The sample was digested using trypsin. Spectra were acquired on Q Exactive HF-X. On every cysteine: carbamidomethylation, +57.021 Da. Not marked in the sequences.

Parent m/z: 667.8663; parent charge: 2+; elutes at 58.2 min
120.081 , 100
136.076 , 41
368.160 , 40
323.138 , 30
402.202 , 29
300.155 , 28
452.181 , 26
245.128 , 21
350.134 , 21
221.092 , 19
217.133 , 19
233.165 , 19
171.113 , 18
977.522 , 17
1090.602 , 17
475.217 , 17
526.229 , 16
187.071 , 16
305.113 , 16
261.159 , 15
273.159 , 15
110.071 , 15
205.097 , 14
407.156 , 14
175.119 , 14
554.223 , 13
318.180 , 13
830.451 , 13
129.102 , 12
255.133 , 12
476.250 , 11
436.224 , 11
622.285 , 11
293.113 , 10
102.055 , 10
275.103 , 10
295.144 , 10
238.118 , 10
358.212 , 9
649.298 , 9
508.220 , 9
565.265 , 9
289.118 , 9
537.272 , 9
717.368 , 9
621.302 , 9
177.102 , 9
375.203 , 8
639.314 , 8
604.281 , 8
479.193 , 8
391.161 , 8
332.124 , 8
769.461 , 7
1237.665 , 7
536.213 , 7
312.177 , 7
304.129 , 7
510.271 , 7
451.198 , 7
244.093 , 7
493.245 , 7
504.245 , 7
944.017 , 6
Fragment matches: immonium E (102.055); immonium H (110.071); immonium F (120.081); immonium Y (136.076); y1 (175.119); a2 (217.133); b2 (245.128); y2 (312.177); b3 (358.212); y4 (604.281); y5 (717.368); y6 (830.451); y7 (977.522); y8 (1090.602); y9 (1237.665)
Sequence: PFLFLIYEHR, 0.99
Modifications: none
Mass error: -0.2 ppm
Matched intensity: 32%
Bonds covered: 8 of 9
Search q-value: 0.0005
Protein match: Heparin cofactor 2 (SERPIND1, P05546)
Order taken from the database: Y7-E8